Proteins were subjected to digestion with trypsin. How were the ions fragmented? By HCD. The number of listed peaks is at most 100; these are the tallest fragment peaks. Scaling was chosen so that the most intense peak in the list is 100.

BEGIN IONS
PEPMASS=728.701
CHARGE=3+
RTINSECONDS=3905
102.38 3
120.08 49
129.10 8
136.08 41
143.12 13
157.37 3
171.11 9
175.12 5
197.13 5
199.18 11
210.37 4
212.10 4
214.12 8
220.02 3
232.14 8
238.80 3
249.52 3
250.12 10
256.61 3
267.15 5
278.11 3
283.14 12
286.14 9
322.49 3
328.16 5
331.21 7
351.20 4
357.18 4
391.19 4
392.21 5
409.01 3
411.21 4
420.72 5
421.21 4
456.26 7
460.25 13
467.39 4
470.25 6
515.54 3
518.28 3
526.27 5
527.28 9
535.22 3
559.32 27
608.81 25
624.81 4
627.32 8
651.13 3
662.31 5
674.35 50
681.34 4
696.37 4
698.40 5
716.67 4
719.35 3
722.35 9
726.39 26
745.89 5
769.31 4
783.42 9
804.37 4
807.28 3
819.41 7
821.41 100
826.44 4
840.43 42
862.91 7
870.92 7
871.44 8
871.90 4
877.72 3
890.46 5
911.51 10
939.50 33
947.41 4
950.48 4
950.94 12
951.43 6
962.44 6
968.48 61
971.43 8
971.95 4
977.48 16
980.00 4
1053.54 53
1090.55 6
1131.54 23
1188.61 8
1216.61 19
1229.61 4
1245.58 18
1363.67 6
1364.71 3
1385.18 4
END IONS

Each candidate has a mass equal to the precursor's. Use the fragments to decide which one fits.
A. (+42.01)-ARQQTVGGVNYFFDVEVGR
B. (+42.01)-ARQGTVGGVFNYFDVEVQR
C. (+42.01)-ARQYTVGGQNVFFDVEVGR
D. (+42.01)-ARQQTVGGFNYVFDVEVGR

A
Matched ions (b and y): 25 for A, 1 for B, 13 for C and 17 for D.

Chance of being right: 99%
Peak labels:
  120.08 imm F
  136.08 imm Y
  175.12 y1
  214.12 int(VN)
  232.14 y2
  250.12 int(NY-CO)
  278.11 int(NY)
  286.14 int(EVG)
  328.16 int(GGVN)
  331.21 y3
  392.21 b7++
  411.21 y7++
  420.72 b8++
  460.25 y4
  470.25 b9++
  518.28 b10-H2O++
  526.27 b4
  527.28 b10++
  559.32 y5
  608.81 b11++
  627.32 b5
  674.35 y6
  698.40 a6
  726.39 b6
  821.41 y7
  840.43 b8
  862.91 b15++
  911.51 a9
  939.50 b9
  950.48 y8-H2O
  968.48 y8
  1053.54 b10
  1131.54 y9
  1188.61 a11
  1216.61 b11
  1245.58 y10
  1363.67 b12